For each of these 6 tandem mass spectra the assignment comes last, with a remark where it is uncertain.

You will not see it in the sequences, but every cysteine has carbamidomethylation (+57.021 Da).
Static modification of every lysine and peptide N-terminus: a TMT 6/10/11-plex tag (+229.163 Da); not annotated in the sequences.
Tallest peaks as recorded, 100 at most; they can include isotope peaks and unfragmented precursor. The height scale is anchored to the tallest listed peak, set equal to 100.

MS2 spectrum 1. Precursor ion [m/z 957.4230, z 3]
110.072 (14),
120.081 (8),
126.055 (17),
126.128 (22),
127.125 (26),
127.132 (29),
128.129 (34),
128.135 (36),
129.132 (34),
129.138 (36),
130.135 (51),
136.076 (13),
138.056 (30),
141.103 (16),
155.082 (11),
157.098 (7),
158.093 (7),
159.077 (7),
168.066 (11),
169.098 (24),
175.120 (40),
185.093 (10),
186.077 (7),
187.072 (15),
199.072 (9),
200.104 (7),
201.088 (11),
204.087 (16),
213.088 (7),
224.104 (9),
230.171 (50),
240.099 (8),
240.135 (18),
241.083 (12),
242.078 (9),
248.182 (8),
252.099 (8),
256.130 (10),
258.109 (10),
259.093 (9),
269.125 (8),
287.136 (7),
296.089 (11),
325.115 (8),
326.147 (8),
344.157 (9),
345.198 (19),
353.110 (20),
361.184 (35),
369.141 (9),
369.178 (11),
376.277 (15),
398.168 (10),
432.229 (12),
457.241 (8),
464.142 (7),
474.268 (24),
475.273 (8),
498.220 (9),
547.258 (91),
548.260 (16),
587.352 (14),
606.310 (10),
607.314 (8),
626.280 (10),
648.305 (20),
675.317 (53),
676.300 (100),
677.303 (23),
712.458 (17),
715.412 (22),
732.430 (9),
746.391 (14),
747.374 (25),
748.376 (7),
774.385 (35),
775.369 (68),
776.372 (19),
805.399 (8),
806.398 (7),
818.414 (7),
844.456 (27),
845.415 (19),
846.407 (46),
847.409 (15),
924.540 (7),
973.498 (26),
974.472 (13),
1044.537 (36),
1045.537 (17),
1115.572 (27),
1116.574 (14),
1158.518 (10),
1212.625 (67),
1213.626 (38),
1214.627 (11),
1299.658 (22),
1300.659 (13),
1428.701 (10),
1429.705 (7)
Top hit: DSDQ[+0.9840]VAQS[+79.9663]DGEESPAAEEQLLGER (very likely); DSDQVAQ[+0.9840]S[+79.9663]DGEESPAAEEQLLGER (long shot)
Positional isomers that this scan does not fully resolve.
Intensity explained: 76%
From protein: Protein transport protein Sec31A (Sec31a, Q3UPL0)
Location: 519-542
Taxon: Mus musculus
Fragment annotation (best match): y1 = 175.120; y3 = 361.184; y4 = 474.268; y5 = 587.352; y6 = 715.412; y7 = 844.456; y8 = 973.498; y9 = 1044.537; y10 = 1115.572; y11 = 1212.625; y12 = 1299.658; y13 = 1428.701; b1 = 345.198; b2 = 432.229; b3 = 547.258; b4 = 676.300; b5 = 775.369; b6 = 846.407; b7 = 974.472; y1-NH3 = 158.093; y2-NH3 = 287.136; y3-NH3 = 344.157; y4-NH3 = 457.241; b9-H3PO4 = 1158.518; a4 = 648.305; a5 = 747.374; a6 = 818.414; internal-PA-CO = 141.103; internal-SP-CO = 157.098; internal-GE-CO = 159.077; internal-PA = 169.098; internal-SP = 185.093; internal-GE = 187.072; internal-AQ = 200.104; internal-AE = 201.088; internal-EQ-H2O = 240.099; internal-PAA = 240.135; internal-EE-H2O = 241.083; internal-SPA = 256.130; internal-EQ = 258.109; internal-EE = 259.093; internal-PAAE = 369.178; internal-PAAEE = 498.220; internal-PAAEEQ = 626.280; cleaved tag = 230.171; tag reporter = 126.128; tag reporter = 127.125; tag reporter = 127.132; tag reporter = 128.129; tag reporter = 128.135; tag reporter = 129.132; tag reporter = 129.138; tag reporter = 130.135; y4 isotope = 475.273; b3 isotope = 548.260; b4 isotope = 677.303; a5 isotope = 748.376; b5 isotope = 776.372; b6 isotope = 847.409; y9 isotope = 1045.537; y10 isotope = 1116.574; y11 isotope = 1213.626; y11 2nd isotope = 1214.627; y12 isotope = 1300.659; y13 isotope = 1429.705

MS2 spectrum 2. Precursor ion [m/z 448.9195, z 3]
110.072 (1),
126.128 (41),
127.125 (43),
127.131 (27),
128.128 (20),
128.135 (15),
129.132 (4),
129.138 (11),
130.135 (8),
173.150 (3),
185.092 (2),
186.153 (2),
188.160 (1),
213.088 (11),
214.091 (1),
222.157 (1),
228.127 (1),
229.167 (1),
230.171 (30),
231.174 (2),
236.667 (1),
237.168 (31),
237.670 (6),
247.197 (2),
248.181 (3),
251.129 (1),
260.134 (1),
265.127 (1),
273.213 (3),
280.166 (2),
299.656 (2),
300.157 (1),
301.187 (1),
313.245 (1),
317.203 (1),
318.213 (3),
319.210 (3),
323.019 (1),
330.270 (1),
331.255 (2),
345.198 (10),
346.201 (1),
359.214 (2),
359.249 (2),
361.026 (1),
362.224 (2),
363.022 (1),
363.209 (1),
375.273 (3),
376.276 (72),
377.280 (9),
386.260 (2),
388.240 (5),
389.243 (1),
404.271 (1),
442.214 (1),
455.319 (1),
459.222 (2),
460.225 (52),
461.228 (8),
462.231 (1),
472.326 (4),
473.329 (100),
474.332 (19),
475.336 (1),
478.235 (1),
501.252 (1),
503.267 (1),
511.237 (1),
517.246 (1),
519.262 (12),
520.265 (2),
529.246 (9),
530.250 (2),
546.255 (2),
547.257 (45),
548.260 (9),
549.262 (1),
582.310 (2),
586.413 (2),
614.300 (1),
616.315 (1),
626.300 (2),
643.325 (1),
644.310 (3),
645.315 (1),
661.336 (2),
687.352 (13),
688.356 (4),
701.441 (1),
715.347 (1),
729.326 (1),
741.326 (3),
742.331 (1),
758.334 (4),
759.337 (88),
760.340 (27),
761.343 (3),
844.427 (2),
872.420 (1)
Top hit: no confident match

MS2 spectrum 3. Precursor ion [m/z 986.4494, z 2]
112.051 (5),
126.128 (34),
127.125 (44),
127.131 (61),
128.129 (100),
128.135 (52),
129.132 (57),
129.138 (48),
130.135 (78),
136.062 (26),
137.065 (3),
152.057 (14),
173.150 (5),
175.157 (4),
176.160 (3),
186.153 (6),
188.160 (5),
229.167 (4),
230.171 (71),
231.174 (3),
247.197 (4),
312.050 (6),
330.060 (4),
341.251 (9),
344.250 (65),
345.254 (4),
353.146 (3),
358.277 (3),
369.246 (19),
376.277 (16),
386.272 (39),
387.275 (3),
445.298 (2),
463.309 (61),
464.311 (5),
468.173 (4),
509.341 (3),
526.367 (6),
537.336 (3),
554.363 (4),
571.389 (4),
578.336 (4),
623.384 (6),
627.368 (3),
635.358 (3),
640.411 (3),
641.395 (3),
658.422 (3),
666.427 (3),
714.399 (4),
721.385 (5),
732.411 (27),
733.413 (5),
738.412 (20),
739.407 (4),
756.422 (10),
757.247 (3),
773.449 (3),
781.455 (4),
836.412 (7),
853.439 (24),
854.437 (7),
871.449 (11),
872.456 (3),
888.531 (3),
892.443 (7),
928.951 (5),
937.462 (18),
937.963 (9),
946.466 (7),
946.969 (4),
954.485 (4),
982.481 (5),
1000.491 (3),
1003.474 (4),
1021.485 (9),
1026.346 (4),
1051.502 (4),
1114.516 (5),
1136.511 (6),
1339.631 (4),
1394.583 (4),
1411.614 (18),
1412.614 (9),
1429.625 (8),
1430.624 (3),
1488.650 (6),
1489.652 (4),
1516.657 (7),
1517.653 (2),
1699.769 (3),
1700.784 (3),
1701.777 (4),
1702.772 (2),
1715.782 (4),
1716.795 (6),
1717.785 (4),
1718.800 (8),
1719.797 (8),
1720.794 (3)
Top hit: RPAS[+79.9663]DDECPGDSK (near certain)
Intensity explained: 71%
From protein: E3 ubiquitin-protein ligase UHRF2 (Uhrf2, Q7TMI3)
Location: 665-677
Taxon: Mus musculus
Fragment annotation: y1 = 376.277; y2 = 463.309; y3 = 578.336; y4 = 635.358; y5 = 732.411; y6 = 892.443; y7 = 1021.485; y8 = 1136.511; b1 = 386.272; b3 = 554.363; y2-H2O = 445.298; y5-H2O = 714.399; y7-H2O = 1003.474; y12-H3PO4 = 1488.650; b3-NH3 = 537.336; b4-H3PO4 = 623.384; b5-H3PO4 = 738.412; b6-H3PO4 = 853.439; b7-H3PO4 = 982.481; b11-H3PO4 = 1411.614; a1 = 358.277; a3 = 526.367; prec-H3PO4++ = 937.462; cleaved tag = 230.171; tag reporter = 126.128; tag reporter = 127.125; tag reporter = 127.131; tag reporter = 128.129; tag reporter = 128.135; tag reporter = 129.132; tag reporter = 129.138; tag reporter = 130.135; cleaved tag isotope = 231.174; b1 isotope = 387.275; y2 isotope = 464.311; y5 isotope = 733.413; b5-H3PO4 isotope = 739.407; b6-H3PO4 isotope = 854.437; prec-H3PO4++ isotope = 937.963; b11-H3PO4 isotope = 1412.614; y12-H3PO4 isotope = 1489.652

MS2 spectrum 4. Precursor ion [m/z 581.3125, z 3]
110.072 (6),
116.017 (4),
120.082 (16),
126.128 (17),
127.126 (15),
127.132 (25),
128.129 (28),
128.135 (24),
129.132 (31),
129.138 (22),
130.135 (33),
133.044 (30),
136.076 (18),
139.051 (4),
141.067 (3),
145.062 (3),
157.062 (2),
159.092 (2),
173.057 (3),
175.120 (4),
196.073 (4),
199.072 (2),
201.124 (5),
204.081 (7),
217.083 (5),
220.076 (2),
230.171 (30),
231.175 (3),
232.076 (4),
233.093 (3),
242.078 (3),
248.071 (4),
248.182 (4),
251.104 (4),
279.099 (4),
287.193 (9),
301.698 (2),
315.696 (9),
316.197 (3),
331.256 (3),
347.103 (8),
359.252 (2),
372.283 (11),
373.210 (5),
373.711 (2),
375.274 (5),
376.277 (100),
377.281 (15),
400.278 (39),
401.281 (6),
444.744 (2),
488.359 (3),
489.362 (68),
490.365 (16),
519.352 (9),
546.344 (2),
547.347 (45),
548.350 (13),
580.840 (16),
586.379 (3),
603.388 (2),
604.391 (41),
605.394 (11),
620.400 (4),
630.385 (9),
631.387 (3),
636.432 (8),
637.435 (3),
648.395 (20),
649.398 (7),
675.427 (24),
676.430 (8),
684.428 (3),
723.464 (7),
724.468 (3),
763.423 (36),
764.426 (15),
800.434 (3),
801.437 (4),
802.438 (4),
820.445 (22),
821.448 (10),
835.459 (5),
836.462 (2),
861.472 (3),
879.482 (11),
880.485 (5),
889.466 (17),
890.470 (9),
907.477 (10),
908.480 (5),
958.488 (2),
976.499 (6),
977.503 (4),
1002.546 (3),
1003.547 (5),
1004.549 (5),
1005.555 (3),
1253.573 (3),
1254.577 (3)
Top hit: GLFTN[+0.9840]GSCADIK (near certain)
Intensity explained: 83%
From protein: Extracellular calcium-sensing receptor (Casr, Q9QY96)
Location: 442-453
Taxon: Mus musculus
Fragment annotation: y1 = 376.277; y2 = 489.362; y3 = 604.391; y4 = 675.427; y5 = 835.459; b1 = 287.193; b2 = 400.278; b3 = 547.347; b4 = 648.395; b5 = 763.423; b6 = 820.445; b7 = 907.477; b10 = 1253.573; y1-NH3 = 359.252; y3-H2O = 586.379; b4-H2O = 630.385; b6-H2O = 802.438; b7-H2O = 889.466; a2 = 372.283; a3 = 519.352; a4 = 620.400; a7 = 879.482; internal-GS = 145.062; internal-N[+0.9840]G = 173.057; internal-TN[+0.9840]-H2O = 199.072; internal-CA-CO = 204.081; internal-TN[+0.9840] = 217.083; internal-SC-CO = 220.076; internal-CA = 232.076; internal-SC = 248.071; internal-CAD = 347.103; imm(F) = 120.082; imm(C(cam)) = 133.044; cleaved tag = 230.171; tag reporter = 126.128; tag reporter = 127.126; tag reporter = 127.132; tag reporter = 128.129; tag reporter = 128.135; tag reporter = 129.132; tag reporter = 129.138; tag reporter = 130.135; cleaved tag isotope = 231.175; y1 isotope = 377.281; b2 isotope = 401.281; y2 isotope = 490.365; b3 isotope = 548.350; y3 isotope = 605.394; b4-H2O isotope = 631.387; b4 isotope = 649.398; y4 isotope = 676.430; b5 isotope = 764.426; b6 isotope = 821.448; y5 isotope = 836.462; a7 isotope = 880.485; b7-H2O isotope = 890.470; b7 isotope = 908.480; b10 isotope = 1254.577

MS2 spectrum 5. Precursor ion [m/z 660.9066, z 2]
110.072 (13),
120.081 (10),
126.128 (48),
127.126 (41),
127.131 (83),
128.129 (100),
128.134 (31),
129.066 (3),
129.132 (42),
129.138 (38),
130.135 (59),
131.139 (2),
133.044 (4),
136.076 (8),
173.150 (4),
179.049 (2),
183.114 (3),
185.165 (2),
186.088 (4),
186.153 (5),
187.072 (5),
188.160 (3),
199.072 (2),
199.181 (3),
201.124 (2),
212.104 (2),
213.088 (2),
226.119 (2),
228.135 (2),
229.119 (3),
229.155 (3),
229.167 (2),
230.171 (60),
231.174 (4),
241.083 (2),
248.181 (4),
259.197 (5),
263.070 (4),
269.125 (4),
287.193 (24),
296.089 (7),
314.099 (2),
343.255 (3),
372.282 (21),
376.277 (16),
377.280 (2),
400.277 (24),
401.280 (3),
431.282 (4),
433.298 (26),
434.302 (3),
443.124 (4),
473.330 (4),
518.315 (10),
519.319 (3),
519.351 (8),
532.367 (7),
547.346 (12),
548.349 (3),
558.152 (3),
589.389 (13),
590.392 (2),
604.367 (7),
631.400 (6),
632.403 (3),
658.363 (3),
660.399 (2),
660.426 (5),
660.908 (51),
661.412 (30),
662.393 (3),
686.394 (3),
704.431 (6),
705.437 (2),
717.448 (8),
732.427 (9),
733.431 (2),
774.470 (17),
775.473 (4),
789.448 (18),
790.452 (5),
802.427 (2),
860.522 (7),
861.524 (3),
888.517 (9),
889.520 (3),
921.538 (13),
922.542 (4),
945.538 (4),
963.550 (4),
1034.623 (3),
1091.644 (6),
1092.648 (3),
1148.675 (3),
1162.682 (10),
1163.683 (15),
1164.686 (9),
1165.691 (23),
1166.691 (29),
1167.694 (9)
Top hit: VAM[+15.9949]LERK (very likely)
Intensity explained: 58%
Fragment annotation: y1 = 376.277; y5 = 921.538; b2 = 400.277; b6 = 945.538; a2 = 372.282; prec++ = 660.908; cleaved tag = 230.171; tag reporter = 126.128; tag reporter = 127.126; tag reporter = 127.131; tag reporter = 128.129; tag reporter = 128.134; tag reporter = 129.132; tag reporter = 129.138; tag reporter = 130.135; tag reporter = 131.139; cleaved tag isotope = 231.174; y1 isotope = 377.280; b2 isotope = 401.280; prec++ isotope = 661.412; y5 isotope = 922.542

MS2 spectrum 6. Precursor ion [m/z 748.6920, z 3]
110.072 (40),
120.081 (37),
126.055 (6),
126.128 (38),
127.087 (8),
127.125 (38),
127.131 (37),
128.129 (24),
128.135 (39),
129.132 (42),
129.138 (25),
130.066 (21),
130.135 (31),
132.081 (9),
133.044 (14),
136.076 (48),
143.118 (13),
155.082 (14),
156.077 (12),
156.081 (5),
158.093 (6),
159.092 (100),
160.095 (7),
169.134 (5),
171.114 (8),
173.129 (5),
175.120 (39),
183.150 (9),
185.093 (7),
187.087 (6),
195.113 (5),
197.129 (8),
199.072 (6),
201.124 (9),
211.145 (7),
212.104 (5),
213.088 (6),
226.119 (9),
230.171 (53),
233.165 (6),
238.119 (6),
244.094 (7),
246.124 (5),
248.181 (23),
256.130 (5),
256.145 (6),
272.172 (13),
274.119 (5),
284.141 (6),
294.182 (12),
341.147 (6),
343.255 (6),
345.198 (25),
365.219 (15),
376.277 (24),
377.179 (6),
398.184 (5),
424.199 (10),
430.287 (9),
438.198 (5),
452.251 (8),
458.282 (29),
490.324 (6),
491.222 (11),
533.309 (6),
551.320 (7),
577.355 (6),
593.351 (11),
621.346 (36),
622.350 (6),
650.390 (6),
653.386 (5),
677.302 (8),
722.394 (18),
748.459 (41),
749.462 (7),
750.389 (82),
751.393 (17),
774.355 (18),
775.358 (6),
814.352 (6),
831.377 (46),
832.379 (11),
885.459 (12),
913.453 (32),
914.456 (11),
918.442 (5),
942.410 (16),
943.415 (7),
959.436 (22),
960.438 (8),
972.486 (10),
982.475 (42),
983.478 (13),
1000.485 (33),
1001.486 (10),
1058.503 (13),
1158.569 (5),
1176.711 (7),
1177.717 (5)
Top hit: DLYEYSWVQGPWNSN[+0.9840]R (near certain)
Intensity explained: 69%
From protein: Nicastrin (Ncstn, P57716)
Location: 597-612
Taxon: Mus musculus
Fragment annotation: y1 = 175.120; y3 = 377.179; y4 = 491.222; y5 = 677.302; y6 = 774.355; y7 = 831.377; y8 = 959.436; y9 = 1058.503; b1 = 345.198; b2 = 458.282; b3 = 621.346; b4 = 750.389; b5 = 913.453; b6 = 1000.485; y1-NH3 = 158.093; y7-NH3 = 814.352; y8-NH3 = 942.410; b6-H2O = 982.475; a2 = 430.287; a3 = 593.351; a4 = 722.394; a5 = 885.459; a6 = 972.486; internal-GP-CO = 127.087; internal-GP = 155.082; internal-SW-CO = 246.124; internal-PW-CO = 256.145; internal-SW = 274.119; internal-PW = 284.141; internal-PWN = 398.184; imm(Y) = 136.076; imm(W) = 159.092; cleaved tag = 230.171; tag reporter = 126.128; tag reporter = 127.125; tag reporter = 127.131; tag reporter = 128.129; tag reporter = 128.135; tag reporter = 129.132; tag reporter = 129.138; tag reporter = 130.135; imm(W) isotope = 160.095; b3 isotope = 622.350; b4 isotope = 751.393; y6 isotope = 775.358; y7 isotope = 832.379; b5 isotope = 914.456; y8-NH3 isotope = 943.415; y8 isotope = 960.438; b6-H2O isotope = 983.478; b6 isotope = 1001.486

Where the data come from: The sample was taken from Mus musculus.